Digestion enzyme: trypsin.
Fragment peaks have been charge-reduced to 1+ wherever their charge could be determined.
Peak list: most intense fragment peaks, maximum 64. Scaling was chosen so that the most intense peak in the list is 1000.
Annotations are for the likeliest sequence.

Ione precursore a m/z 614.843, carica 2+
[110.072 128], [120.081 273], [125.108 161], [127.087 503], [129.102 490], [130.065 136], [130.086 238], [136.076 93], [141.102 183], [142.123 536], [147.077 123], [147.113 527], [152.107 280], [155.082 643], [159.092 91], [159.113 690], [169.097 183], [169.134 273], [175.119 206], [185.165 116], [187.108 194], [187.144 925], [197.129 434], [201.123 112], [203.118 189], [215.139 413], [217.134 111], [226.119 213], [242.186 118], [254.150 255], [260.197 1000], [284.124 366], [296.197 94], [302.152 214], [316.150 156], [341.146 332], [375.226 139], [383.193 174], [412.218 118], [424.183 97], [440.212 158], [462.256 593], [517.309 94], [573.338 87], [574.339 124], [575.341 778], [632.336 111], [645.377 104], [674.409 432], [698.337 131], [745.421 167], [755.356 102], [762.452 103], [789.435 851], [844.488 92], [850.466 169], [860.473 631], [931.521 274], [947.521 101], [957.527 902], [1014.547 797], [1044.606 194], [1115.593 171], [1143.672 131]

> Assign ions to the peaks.
* 147.113 = y1
* 260.197 = y2
* 375.226 = y3
* 462.256 = y4
* 575.341 = y5
* 674.409 = y6
* 789.435 = y7
* 860.473 = y8
* 957.527 = y9
* 1014.547 = y10
* 1115.593 = y11
* 215.139 = b2
* 129.102 = y1-H2O
* 130.086 = y1-NH3
* 242.186 = y2-H2O
* 197.129 = b2-H2O
* 254.150 = b3-H2O
* 187.144 = a2
* 127.087 = internal-GP-CO
* 141.102 = internal-PA-CO
* 155.082 = internal-GP
* 169.097 = internal-PA
* 201.123 = internal-IS
* 226.119 = internal-GPA
* 284.124 = internal-PAD
* 316.150 = internal-ISD
* 341.146 = internal-GPAD
* 383.193 = internal-PADV

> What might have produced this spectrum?
LTGPADVISDLK [firm]

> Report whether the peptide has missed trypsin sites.
Missed sites: 0.

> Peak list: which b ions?
b2.